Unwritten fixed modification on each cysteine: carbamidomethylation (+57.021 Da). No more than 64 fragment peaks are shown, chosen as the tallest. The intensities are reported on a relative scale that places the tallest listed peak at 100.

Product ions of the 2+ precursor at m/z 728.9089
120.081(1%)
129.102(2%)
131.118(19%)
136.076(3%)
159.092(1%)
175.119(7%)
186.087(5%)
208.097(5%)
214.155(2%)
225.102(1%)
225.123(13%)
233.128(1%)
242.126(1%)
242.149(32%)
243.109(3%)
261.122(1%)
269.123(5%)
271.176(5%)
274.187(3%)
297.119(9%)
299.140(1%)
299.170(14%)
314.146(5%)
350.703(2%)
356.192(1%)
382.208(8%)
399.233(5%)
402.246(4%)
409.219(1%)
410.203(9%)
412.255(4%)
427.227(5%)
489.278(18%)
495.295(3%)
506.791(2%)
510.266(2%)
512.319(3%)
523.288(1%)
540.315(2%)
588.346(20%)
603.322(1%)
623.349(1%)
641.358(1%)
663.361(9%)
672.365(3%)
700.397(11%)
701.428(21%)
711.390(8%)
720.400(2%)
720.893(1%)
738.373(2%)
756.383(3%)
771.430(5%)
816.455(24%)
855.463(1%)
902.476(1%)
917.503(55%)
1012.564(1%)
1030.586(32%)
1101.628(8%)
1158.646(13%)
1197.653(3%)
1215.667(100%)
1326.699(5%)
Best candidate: LQGGALTDIVSQVR - almost certain
Mods: none; Chemical formula: C62H109N19O21; Calculated monoisotopic mass: 1455.8045 Da; Precursor mass error: -0.9 ppm; Cleavages seen: 13 of 13; Protein: Serine/threonine-protein kinase PAK 6 (PAK6, Q9NQU5); Protein positions: 484-497; Taxon: Homo sapiens
Peak assignments:
175.119  y1
274.187  y2
402.246  y3
489.278  y4
588.346  y5
701.428  y6
816.455  y7
917.503  y8
1030.586  y9
1101.628  y10
1158.646  y11
1215.667  y12
672.365  y13^2
242.149  b2
299.170  b3
356.192  b4
427.227  b5
540.315  b6
641.358  b7
756.383  b8
506.791  y9-18^2
1197.653  y12-18
1326.699  y13-17
663.361  y13-18^2
225.123  b2-17
409.219  b5-18
410.203  b5-17
523.288  b6-17
623.349  b7-18
738.373  b8-18
214.155  a2
271.176  a3
399.233  a5
512.319  a6
720.400  p-17^2
186.087  QG internal
243.109  QGG internal
314.146  QGGA internal

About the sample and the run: Sample organism: Homo sapiens. Fragmentation mode: HCD.